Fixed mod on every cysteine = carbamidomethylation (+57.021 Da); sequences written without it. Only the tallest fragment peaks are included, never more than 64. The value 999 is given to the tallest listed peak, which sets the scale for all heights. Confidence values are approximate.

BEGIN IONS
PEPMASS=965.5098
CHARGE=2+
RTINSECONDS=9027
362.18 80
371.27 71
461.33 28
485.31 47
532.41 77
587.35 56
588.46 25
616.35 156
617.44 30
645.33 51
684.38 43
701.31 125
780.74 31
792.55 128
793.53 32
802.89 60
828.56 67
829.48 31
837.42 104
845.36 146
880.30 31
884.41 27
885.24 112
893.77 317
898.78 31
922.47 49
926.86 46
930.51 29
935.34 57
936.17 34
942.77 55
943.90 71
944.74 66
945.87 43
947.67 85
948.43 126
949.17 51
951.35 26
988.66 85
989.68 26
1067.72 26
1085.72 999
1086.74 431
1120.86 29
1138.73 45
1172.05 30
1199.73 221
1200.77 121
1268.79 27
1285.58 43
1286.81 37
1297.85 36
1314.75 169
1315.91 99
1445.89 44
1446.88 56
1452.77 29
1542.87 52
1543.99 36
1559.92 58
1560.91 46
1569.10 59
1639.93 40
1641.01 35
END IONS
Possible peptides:
1) [+43.0058]-TLLNMDNPPVFLAVASGK - 0.85
Modifications: carbamylation on the N-terminus | Calculated monoisotopic mass: 1929.0030 Da | Cleavages seen: 14 of 17 | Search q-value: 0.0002 | Source protein: Iron-sulfur cluster carrier protein (salA, P50863) | Species: Bacillus subtilis | Precursor neutral mass: 1929.005 Da | Residues whose order the peaks leave open: P9-V10, S16-K18
Peak annotations:
- 1085.72: y11
- 1086.74: y11 isotope
- 893.77: y17 2+
- 1199.73: y12
- 1314.75: y13
- 616.35: b5
- 845.36: b7
- 792.55: y8
- 1200.77: y12 isotope
- 837.42: y16 2+
- 1315.91: y13 isotope
- 988.66: y10
- 362.18: y4
- 532.41: y6
- 371.27: b3
- 1559.92: y15
- 1542.87: y15-NH3
- 645.33: y7
- 485.31: b4
- 1560.91: y15 isotope
- 1138.73: b10
- 1445.89: y14
- 1285.58: b11
- 1639.93: b15
- 1543.99: y15-NH3 isotope
- 1641.01: b15 isotope
- 793.53: y8 isotope
- 617.44: b5 isotope
- 1452.77: b13-NH3
- 461.33: y5
- 1268.79: b11-NH3
- 989.68: y10 isotope
- 1067.72: y11-H2O

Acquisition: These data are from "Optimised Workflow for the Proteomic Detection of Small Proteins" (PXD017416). Taxon: Bacillus subtilis subsp. subtilis str. 168. Recorded for this sample: strain: 168 trp+; material: cells; extract: Lys-C digest; method: LTQ Orbitrap Elite, CID. Peptides were fragmented with CID. MS2 resolution: low (0.5 m/z tolerance).